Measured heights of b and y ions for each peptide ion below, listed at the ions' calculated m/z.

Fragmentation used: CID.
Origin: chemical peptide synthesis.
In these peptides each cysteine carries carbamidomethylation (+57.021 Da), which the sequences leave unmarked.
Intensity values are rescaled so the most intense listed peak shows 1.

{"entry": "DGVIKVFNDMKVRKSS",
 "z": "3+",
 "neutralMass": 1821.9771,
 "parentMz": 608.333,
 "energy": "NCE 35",
 "peaks": [[173.056,0.01,"b2+"],[193.082,0.01,"y2+"],[239.143,0.01,"y4++"],[257.155,0.01,"b5++"],[272.124,0.16,"b3+"],[321.177,0.02,"y3+"],[352.724,0.08,"y6++"],[380.224,0.01,"b7++"],[385.208,0.05,"b4+"],[418.245,0.65,"y7++"],[437.245,0.01,"b8++"],[475.758,0.08,"y8++"],[477.278,0.12,"y4+"],[513.303,0.03,"b5+"],[532.779,0.07,"y9++"],[560.279,0.06,"b10++"],[576.346,0.36,"y5+"],[612.372,0.02,"b6+"],[624.326,0.05,"b11++"],[655.848,0.36,"y11++"],[673.860,0.02,"b12++"],[704.441,0.21,"y6+"],[719.895,0.98,"y12++"],[751.911,0.03,"b13++"],[759.440,0.06,"b7+"],[776.437,1.00,"y13++"],[815.958,0.04,"b14++"],[825.972,0.03,"y14++"],[835.482,0.09,"y7+"],[854.482,0.02,"y15++"],[859.475,0.02,"b15++"],[873.483,0.07,"b8+"],[950.509,0.03,"y8+"],[988.510,0.31,"b9+"],[1064.552,0.02,"y9+"],[1119.550,0.03,"b10+"],[1211.620,0.01,"y10+"],[1247.645,0.01,"b11+"],[1310.688,0.01,"y11+"],[1438.783,0.01,"y12+"]]}

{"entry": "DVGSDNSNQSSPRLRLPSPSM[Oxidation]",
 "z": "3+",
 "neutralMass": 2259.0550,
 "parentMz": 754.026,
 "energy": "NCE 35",
 "peaks": [[215.103,0.01,"b2+"],[253.085,0.01,"y2+"],[272.124,0.01,"b3+"],[350.138,0.02,"y3+"],[359.156,0.02,"b4+"],[402.208,0.01,"y7++"],[437.170,0.01,"y4+"],[474.183,0.01,"b5+"],[534.223,0.01,"y5+"],[536.800,0.01,"y9++"],[585.327,0.06,"y10++"],[588.226,0.02,"b6+"],[628.843,0.10,"y11++"],[647.307,0.01,"y6+"],[672.359,0.05,"y12++"],[672.792,0.04,"b13++"],[675.258,0.01,"b7+"],[729.334,0.01,"b14++"],[736.388,0.14,"y13++"],[789.301,0.01,"b8+"],[793.409,0.10,"y14++"],[803.408,0.01,"y7+"],[807.385,0.01,"b15++"],[836.925,0.14,"y15++"],[863.927,0.02,"b16++"],[893.947,0.10,"y16++"],[912.453,0.01,"b17++"],[916.492,0.01,"y8+"],[917.360,0.01,"b9+"],[951.460,0.24,"y17++"],[955.969,0.02,"b18++"],[994.976,0.17,"y18++"],[1004.392,0.01,"b10+"],[1004.496,0.01,"b19++"],[1023.487,1.00,"y19++"],[1048.012,0.02,"b20++"],[1072.593,0.01,"y9+"],[1073.021,0.01,"y20++"],[1091.424,0.01,"b11+"],[1169.646,0.01,"y10+"],[1188.476,0.01,"b12+"],[1256.678,0.01,"y11+"],[1344.578,0.01,"b13+"],[1613.763,0.01,"b15+"]]}

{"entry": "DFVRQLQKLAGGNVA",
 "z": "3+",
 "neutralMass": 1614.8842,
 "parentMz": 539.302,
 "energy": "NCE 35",
 "peaks": [[189.123,0.01,"y2+"],[263.103,0.02,"b2+"],[303.166,0.01,"y3+"],[323.669,0.01,"b5++"],[360.188,0.01,"y4+"],[362.171,0.01,"b3+"],[365.216,0.01,"y8++"],[380.211,0.01,"b6++"],[417.209,0.02,"y5+"],[429.246,0.01,"y9++"],[444.240,0.02,"b7++"],[485.788,0.02,"y10++"],[488.246,0.01,"y6+"],[508.288,0.02,"b8++"],[518.272,0.07,"b4+"],[549.817,0.01,"y11++"],[564.830,0.01,"b9++"],[600.348,0.08,"b10++"],[601.330,0.02,"y7+"],[627.867,0.02,"y12++"],[628.859,0.03,"b11++"],[646.331,0.01,"b5+"],[657.370,0.02,"b12++"],[677.402,0.07,"y13++"],[714.391,0.99,"b13++"],[729.425,0.03,"y8+"],[750.936,0.01,"y14++"],[759.415,0.01,"b6+"],[763.926,1.00,"b14++"],[857.484,0.01,"y9+"],[887.473,0.02,"b7+"],[970.568,0.01,"y10+"],[1199.690,0.01,"b10+"]]}